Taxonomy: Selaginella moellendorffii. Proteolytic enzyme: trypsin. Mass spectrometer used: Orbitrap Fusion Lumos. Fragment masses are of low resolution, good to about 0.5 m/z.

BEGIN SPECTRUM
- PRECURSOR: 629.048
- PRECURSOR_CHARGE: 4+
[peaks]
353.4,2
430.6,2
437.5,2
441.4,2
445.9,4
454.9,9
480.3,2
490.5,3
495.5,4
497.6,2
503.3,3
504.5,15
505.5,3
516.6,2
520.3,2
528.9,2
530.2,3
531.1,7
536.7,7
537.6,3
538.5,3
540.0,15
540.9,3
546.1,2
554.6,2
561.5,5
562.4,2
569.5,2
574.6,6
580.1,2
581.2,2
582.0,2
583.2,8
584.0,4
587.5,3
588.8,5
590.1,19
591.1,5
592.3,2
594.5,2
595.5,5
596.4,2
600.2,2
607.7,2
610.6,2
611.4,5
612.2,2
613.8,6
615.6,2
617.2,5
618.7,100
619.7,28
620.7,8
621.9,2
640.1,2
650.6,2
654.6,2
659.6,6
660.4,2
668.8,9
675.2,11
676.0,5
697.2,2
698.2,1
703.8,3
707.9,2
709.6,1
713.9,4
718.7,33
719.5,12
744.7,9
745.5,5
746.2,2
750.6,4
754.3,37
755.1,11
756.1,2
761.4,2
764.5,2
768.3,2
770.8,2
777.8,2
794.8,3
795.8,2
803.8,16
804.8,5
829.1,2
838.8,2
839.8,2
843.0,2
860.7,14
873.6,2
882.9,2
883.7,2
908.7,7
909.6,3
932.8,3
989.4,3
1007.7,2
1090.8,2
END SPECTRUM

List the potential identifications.
1) SRDDFESAVASLGGFEHGLYAER (prob. 99%)

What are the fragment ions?
y10 2+ = 590.1, y11 2+ = 618.7, y13 2+ = 718.7, y14 2+ = 754.3, b8 2+ = 454.9, b9 2+ = 504.5, b10 2+ = 540.0, b11 2+ = 583.2, b13 2+ = 668.8, b9-H2O = 989.4

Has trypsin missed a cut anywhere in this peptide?
1 skipped, after R2.